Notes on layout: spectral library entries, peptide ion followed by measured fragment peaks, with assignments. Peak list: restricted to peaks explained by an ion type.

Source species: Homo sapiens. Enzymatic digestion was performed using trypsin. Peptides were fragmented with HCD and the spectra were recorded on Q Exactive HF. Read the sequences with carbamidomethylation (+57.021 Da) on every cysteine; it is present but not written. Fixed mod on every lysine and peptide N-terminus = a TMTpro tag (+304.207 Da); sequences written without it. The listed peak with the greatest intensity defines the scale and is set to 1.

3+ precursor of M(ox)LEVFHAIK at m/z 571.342
102.055  0.041 <Imm-E>,
110.072  1.000 <Imm-H>,
120.081  0.335 <Imm-F>,
209.104  0.116 <internal HA>,
257.140  0.059 <internal FH-CO>,
285.135  0.059 <internal FH>,
305.215  0.093 <intact tag>,
386.754  0.120 <y4++>,
451.320  0.403 <y1>,
452.250  0.072 <b1>,
539.290  0.045 <b6++>,
564.405  0.390 <y2>,
565.335  0.055 <b2>,
630.379  0.153 <b3-CH4SO>,
635.442  0.362 <y3>,
694.377  0.167 <b3>,
729.448  0.203 <b4-CH4SO>,
772.501  0.096 <y4>,
793.446  0.177 <b4>,
876.517  0.224 <b5-CH4SO>,
919.571  0.036 <y5>,
940.515  0.171 <b5>
Confidence in the match: 99%

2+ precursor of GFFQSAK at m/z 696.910
305.215  0.668 <intact tag>,
362.236  0.840 <b1>,
451.320  0.954 <y1>,
481.310  0.367 <a2>,
509.305  0.817 <b2>,
522.357  0.592 <y2>,
609.389  1.000 <y3>,
628.380  0.348 <a3>,
656.373  0.642 <b3>,
720.425  0.162 <y4-NH3>,
737.447  0.372 <y4>,
756.436  0.244 <a4>,
784.433  0.965 <b4>,
871.465  0.569 <b5>,
884.517  0.357 <y5>,
924.493  0.175 <b6-H2O>,
942.502  0.439 <b6>,
1031.588  0.194 <y6>
Confidence in the match: 99%

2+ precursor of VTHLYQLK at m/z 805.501
305.215  0.545 <intact tag>,
376.288  0.269 <a1>,
404.283  0.648 <b1>,
451.320  1.000 <y1>,
505.331  0.338 <b2>,
564.404  0.340 <y2>,
614.396  0.159 <a3>,
642.390  0.613 <b3>,
692.463  0.288 <y3>,
755.475  0.409 <b4>,
855.527  0.523 <y4>,
918.538  0.295 <b5>,
968.612  0.254 <y5>,
1046.596  0.348 <b6>,
1105.672  0.144 <y6>,
1159.682  0.121 <b7>,
1206.720  0.221 <y7>
Confidence in the match: 99%

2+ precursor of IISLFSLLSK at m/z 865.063
305.215  0.414 <intact tag>,
390.304  0.391 <a1>,
418.299  0.961 <b1>,
451.321  1.000 <y1>,
531.383  0.378 <b2>,
538.353  0.495 <y2>,
618.415  0.308 <b3>,
651.437  0.279 <y3>,
731.500  0.162 <b4>,
851.557  0.161 <y5>
Confidence in the match: 99%

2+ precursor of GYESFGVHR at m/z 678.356
110.072  0.600 <Imm-H>,
158.092  0.114 <y1-NH3>,
175.119  1.000 <y1>,
295.151  0.224 <y2-NH3>,
305.214  0.252 <intact tag>,
312.178  0.134 <y2>,
654.343  0.176 <b3>,
669.841  0.158 <p-NH3++>,
702.369  0.356 <y6>,
945.465  0.352 <b6>,
1016.539  0.105 <a7>,
1044.534  0.247 <b7>
Confidence in the match: 99%

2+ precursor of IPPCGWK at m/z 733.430
258.091  0.047 <internal PC>,
305.215  0.464 <intact tag>,
355.144  0.050 <internal PPC>,
390.304  0.634 <a1>,
412.166  0.033 <internal PPCG>,
418.299  0.951 <b1>,
451.320  0.251 <y1>,
476.256  0.111 <y5++>,
524.783  0.353 <y6++>,
598.245  0.067 <internal PPCGW>,
637.400  0.081 <y2>,
694.421  0.170 <y3>,
854.453  0.121 <y4>,
951.506  0.258 <y5>,
1048.558  1.000 <y6>
Confidence in the match: 99%